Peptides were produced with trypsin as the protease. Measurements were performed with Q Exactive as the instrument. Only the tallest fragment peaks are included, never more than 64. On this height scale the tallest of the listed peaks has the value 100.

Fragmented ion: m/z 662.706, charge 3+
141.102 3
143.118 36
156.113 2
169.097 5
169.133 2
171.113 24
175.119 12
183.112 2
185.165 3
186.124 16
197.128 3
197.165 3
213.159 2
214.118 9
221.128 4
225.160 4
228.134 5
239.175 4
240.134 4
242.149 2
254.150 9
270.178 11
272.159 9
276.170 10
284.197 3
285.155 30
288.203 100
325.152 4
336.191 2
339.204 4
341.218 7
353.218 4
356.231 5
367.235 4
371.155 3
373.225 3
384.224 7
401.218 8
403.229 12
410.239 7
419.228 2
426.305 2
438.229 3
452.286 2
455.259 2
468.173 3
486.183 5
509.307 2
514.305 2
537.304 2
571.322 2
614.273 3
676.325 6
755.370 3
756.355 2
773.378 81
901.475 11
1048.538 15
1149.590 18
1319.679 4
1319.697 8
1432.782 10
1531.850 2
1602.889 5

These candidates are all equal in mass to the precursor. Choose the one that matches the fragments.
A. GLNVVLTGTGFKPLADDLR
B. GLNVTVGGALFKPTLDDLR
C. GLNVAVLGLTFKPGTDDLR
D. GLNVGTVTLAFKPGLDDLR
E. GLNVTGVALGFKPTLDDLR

C fits best. b and y ions matched: 7 for A, 7 for B, 16 for C, 7 for D and 7 for E.

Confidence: 0.99
Marked peaks: {"143.118": "a2", "171.113": "b2", "175.119": "y1", "185.165": "internal VL-CO", "186.124": "internal NV-CO", "213.159": "internal VL", "214.118": "internal NV", "228.134": "internal LN", "254.150": "internal GLT-H2O", "272.159": "internal GLT", "276.170": "internal FK", "284.197": "internal AVL", "285.155": "b3", "288.203": "y2", "341.218": "internal AVLG", "356.231": "a4", "371.155": "internal PGTD", "373.225": "internal FKP", "384.224": "b4", "403.229": "y3", "419.228": "internal GLTF", "455.259": "b5", "486.183": "internal PGTDD", "537.304": "b6-NH3", "676.325": "y6", "755.370": "y7-H2O", "756.355": "y7-NH3", "773.378": "y7", "901.475": "y8", "1048.538": "y9", "1149.590": "y10", "1319.697": "y12", "1432.782": "y13", "1531.850": "y14", "1602.889": "y15"}